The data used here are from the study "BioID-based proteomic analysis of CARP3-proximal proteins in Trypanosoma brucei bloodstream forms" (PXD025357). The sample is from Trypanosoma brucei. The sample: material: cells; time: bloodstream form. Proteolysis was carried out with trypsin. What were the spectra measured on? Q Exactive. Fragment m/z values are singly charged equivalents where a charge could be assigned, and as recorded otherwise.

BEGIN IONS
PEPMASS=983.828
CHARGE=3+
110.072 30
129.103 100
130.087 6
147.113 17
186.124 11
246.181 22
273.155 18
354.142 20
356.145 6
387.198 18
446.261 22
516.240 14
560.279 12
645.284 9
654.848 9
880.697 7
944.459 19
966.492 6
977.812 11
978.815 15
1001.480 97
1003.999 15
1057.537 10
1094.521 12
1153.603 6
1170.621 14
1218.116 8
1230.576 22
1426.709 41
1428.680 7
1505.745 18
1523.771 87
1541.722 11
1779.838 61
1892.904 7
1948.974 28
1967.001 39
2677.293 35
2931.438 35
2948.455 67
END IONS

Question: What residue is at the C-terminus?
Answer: It is lysine (K).

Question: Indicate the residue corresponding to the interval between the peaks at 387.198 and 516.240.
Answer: For a gap of 129.042, the match is glutamate (E), with residue mass 129.043.

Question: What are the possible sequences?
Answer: SGKNEETVVLIHTDPVTQPEEAEAEVK [firm, 99%]

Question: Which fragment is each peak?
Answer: [(110.07, "imm H"), (129.10, "y1-18"), (130.09, "y1-17"), (147.11, "y1"), (186.12, "internal-GK"), (246.18, "y2"), (273.16, "b3"), (354.14, "internal-HTD"), (356.15, "internal-PEE"), (387.20, "b4"), (446.26, "y4"), (516.24, "b5"), (645.28, "b6"), (944.46, "b9"), (966.49, "b18-17(2+)"), (977.81, "parent-18(3+)"), (1001.48, "y9"), (1057.54, "b10"), (1153.60, "b11-17"), (1170.62, "b11"), (1230.58, "y11"), (1426.71, "y13"), (1505.75, "b14-18"), (1523.77, "b14"), (1541.72, "y14"), (1779.84, "y16"), (1892.90, "y17"), (1948.97, "b18"), (2677.29, "y24")]

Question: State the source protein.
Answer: C2 domain-containing protein (Tb11.02.1980, Q385X5), residues 118 to 144.